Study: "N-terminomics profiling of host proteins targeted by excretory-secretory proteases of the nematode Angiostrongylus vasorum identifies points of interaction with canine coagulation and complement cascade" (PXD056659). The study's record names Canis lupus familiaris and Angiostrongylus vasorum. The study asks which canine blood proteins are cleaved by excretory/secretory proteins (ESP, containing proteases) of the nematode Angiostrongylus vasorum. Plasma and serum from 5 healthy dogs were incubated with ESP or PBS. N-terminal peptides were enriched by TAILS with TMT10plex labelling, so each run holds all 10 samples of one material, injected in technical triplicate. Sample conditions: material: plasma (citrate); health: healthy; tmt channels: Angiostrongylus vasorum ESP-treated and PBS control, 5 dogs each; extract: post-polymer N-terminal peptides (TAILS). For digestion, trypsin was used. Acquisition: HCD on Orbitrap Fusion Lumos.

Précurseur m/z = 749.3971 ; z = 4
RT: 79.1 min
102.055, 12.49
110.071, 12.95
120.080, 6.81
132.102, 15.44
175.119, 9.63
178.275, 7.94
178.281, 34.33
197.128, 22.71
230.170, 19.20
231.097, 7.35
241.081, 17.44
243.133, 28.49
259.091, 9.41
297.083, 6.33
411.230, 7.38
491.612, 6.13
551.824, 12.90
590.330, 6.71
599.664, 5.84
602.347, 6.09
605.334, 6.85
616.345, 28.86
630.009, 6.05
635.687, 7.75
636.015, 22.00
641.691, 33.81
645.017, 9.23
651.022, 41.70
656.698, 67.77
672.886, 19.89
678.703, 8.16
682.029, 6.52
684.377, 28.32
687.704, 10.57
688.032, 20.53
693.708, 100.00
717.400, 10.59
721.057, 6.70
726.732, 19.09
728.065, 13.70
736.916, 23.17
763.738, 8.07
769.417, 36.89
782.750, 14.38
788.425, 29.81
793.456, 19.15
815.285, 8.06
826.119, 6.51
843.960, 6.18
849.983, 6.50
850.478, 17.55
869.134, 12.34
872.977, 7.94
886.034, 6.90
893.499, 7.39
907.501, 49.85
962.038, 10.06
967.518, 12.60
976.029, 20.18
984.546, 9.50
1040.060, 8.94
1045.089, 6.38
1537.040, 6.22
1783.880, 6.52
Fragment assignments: 132.10 (y1 +L); 551.82 (b6(2+)); 616.35 (b7(2+) +E); 411.23 (b7(3+)); 672.89 (b8(2+) +L); 736.92 (b9(2+) +Q); 491.61 (b9(3+)); 793.46 (b10(2+) +L); 850.48 (b11(2+) +N); 907.50 (b12(2+) +N); 605.33 (b12(3+)); 976.03 (b13(2+) +H); 651.02 (b13(3+)); 1040.06 (b14(2+) +Q); 693.71 (b14(3+)); 726.73 (b15(3+) +V); 769.42 (b16(3+) +Q); 788.43 (b17(3+) +G); 826.12 (b18(3+) +L); 869.13 (b19(3+) +E); 243.13 (y2-H2O); 967.52 (b13-NH3(2+)); 231.10 (EE-CO internal); 241.08 (EE-H2O internal); 259.09 (EE internal); 102.06 (Imm-E); 110.07 (Imm-H); 120.08 (Imm-F); 230.17 (cleaved tag)
Proposed sequence: [TMT6plex]-SGFK[TMT6plex]SHELQLNNHQVQGLEEEL (confident, 99%)
Modifications: a TMT 6/10/11-plex tag on the N-terminus and a TMT 6/10/11-plex tag on K4
Molecular formula: C125[13C]8H210N34[15N]2O42
Theoretical neutral mass: 2993.5612 Da
Precursor mass error: -0.7 ppm
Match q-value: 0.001
Neutral mass: 2993.559 Da
Specificity: one end was not made by the enzyme